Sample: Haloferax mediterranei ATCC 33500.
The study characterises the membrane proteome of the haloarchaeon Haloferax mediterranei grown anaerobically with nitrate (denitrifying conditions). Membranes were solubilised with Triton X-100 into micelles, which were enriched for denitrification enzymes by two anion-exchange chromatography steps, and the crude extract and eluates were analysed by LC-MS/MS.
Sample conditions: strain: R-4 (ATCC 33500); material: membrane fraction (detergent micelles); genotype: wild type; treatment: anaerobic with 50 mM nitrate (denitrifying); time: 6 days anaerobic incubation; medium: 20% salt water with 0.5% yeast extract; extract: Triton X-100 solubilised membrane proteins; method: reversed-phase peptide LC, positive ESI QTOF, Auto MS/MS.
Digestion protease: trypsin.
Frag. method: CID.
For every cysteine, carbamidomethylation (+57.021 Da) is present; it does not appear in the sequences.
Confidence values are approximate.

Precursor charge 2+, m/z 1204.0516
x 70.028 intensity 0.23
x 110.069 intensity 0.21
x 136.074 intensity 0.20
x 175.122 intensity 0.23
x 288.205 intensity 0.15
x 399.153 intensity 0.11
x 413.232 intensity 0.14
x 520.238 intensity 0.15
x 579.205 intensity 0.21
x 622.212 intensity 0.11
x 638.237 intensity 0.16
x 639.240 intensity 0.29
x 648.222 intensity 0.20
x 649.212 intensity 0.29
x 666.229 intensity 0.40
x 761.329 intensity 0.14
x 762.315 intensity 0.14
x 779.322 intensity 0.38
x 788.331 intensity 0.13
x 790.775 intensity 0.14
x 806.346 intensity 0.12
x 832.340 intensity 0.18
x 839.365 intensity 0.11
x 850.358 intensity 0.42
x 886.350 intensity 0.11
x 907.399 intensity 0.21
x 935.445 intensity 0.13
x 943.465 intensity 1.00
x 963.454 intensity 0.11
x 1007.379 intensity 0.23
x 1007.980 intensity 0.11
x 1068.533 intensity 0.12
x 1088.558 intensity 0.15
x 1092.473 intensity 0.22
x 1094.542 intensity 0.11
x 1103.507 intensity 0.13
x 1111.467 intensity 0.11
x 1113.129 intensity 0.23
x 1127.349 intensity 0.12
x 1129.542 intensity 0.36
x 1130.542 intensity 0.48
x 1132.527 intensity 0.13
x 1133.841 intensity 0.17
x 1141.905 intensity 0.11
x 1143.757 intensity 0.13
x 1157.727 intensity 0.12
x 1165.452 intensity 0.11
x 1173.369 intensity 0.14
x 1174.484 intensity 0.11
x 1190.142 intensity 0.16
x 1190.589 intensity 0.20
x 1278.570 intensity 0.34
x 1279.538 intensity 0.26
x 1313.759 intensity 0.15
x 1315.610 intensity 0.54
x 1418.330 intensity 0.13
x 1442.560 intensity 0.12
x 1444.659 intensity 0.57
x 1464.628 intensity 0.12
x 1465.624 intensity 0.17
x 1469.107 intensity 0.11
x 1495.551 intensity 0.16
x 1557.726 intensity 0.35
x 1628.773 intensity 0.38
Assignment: SDQDGYIAIEWWPDDWAAIR (fairly confident)
Chemical formula: C111H151N27O34 | Calculated mass: 2406.0917 Da | Precursor error: -1.3 ppm | Explained intensity: 54% | Precursor neutral mass: 2406.089 Da | Residues the ladder does not order: S1-Y6, P13-A18
Peak identities: 136.07 is imm. Y | 175.12 is y1 | 288.21 is y2 | 638.24 is a6 | 648.22 is b6-H2O | 649.21 is b6-NH3 | 666.23 is b6 | 779.32 is b7 | 832.34 is b8-H2O | 850.36 is b8 | 935.45 is a9 | 943.47 is y8 | 963.45 is b9 | 1092.47 is b10 | 1129.54 is y9 | 1130.54 is y9 M+1 | 1278.57 is b11 | 1315.61 is y10 | 1444.66 is y11 | 1464.63 is b12 | 1465.62 is b12 M+1 | 1557.73 is y12 | 1628.77 is y13